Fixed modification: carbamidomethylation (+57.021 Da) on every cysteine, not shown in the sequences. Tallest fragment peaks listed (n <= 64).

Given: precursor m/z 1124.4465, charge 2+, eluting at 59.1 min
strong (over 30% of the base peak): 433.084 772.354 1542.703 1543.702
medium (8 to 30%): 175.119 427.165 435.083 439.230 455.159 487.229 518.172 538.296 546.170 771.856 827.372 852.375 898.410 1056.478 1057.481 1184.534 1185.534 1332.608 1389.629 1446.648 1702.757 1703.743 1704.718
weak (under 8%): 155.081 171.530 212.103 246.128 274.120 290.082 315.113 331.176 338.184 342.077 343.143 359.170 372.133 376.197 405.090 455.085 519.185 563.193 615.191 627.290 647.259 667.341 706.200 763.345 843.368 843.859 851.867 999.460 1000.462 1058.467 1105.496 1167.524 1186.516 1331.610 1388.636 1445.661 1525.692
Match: unidentified
Measured neutral mass: 2246.878 Da

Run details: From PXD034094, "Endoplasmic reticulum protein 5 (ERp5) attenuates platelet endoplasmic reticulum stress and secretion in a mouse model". Biological source: Mus musculus. Conditions of this sample: genotype: wild type; material: platelet releasate; treatment: thrombin 0.5 U/ml; time: 5 min; sex: male. Digestion: trypsin. Instrument: Q Exactive HF (fragmentation by HCD).